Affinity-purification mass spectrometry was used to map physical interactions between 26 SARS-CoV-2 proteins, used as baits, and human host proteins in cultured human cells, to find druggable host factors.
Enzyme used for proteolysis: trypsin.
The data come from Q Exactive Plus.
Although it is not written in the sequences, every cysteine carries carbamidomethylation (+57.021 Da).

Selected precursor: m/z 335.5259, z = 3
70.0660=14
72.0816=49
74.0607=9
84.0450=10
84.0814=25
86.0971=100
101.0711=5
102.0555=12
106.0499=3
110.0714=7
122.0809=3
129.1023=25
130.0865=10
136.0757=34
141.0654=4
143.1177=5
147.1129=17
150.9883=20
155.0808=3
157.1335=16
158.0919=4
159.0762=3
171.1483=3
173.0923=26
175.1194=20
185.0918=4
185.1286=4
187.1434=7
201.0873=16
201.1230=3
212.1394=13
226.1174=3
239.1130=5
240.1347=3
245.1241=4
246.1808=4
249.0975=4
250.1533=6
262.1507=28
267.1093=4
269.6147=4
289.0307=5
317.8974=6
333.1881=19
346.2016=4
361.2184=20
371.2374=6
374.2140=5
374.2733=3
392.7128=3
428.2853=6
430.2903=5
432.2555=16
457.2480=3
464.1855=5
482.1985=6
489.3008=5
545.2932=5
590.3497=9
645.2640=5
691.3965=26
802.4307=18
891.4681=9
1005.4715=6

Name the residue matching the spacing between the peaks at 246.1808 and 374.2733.
The gap amounts to 128.0925; the matching residue is lysine (K) at residue mass 128.0950.

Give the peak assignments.
  147.11 y1
  74.06 y1 2+
  246.18 y2
  374.27 y3
  489.30 y4
  590.35 y5
  691.40 y6
  346.20 y6 2+
  891.47 y8
  185.13 b2
  129.10 y1-H2O
  130.09 y1-NH3
  802.43 y7-H2O
  157.13 a2
  72.08 Imm-V
  84.05 Imm-E-H2O
  84.08 Imm-K-NH3
  86.10 Imm-L/I
  102.06 Imm-E

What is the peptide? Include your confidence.
LAETTDKVK
Confidence in the match: 0.99

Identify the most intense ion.
Ion: Imm-L/I. m/z: 86.0971. Corresponds to the immonium ion of leucine or isoleucine.

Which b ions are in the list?
b2.